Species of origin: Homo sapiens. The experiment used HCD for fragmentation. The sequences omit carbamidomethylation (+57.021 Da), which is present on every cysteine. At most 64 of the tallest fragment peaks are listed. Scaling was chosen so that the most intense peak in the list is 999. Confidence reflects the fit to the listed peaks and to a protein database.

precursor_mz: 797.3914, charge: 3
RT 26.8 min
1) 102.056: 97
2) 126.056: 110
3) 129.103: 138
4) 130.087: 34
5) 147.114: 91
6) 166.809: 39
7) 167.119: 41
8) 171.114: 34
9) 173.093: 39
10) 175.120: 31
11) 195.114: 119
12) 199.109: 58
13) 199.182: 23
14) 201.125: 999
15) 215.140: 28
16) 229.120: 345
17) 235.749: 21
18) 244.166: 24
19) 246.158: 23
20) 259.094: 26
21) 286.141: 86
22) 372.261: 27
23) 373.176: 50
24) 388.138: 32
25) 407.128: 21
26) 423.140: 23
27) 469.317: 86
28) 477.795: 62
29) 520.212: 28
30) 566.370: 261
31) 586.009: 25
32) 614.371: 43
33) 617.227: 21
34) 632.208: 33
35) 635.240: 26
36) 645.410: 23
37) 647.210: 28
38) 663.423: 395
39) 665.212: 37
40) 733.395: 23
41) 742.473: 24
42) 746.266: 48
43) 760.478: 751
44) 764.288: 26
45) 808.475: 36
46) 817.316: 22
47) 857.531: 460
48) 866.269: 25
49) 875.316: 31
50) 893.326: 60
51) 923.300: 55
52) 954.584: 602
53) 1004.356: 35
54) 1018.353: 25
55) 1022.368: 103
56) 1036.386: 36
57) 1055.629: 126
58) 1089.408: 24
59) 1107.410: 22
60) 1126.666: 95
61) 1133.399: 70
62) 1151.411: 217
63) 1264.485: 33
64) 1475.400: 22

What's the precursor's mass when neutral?
Mass (neutral) 2389.152 Da, computed as (m/z − 1.00728) × 3.

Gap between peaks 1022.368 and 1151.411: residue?
The gap is 129.043, which matches glutamate (E), residue mass 129.043.

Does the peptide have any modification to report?
Yes, namely oxidation on M5.

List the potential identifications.
DLGSM[Oxidation]DEEEEIATPPPPPPPKK
Confidence: 99%

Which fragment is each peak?
m/z 102.056: Imm-E
m/z 129.103: y1-H2O
m/z 130.087: y1-NH3
m/z 147.114: y1
m/z 167.119: internal PP-CO
m/z 171.114: internal LG
m/z 173.093: internal AT
m/z 195.114: internal PP
m/z 199.109: internal TP
m/z 201.125: a2
m/z 229.120: b2
m/z 259.094: internal EE
m/z 286.141: b3
m/z 372.261: y3
m/z 373.176: b4
m/z 388.138: internal EEE
m/z 407.128: internal GSM[Oxidation]D
m/z 469.317: y4
m/z 477.795: y9^2+
m/z 520.212: b5
m/z 566.370: y5
m/z 614.371: internal PPPPPK
m/z 617.227: b6-H2O
m/z 635.240: b6
m/z 663.423: y6
m/z 746.266: b7-H2O
m/z 760.478: y7
m/z 764.288: b7
m/z 857.531: y8
m/z 875.316: b8-H2O
m/z 893.326: b8
m/z 954.584: y9
m/z 1004.356: b9-H2O
m/z 1022.368: b9
m/z 1055.629: y10
m/z 1126.666: y11
m/z 1133.399: b10-H2O
m/z 1151.411: b10
m/z 1264.485: b11

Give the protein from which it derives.
Stress-induced-phosphoprotein 1 (STIP1, P31948), residues 186 to 207.

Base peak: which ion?
m/z 201.125 is assigned as a2, that is, the first 2 residues (DL), charge 1+, minus CO.

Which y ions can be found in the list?
y1, y3, y4, y5, y6, y7, y8, y9, y10 and y11.

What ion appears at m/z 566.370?
The signal at m/z 566.370 corresponds to y5, namely the last 5 residues (PPPKK), charge 1+.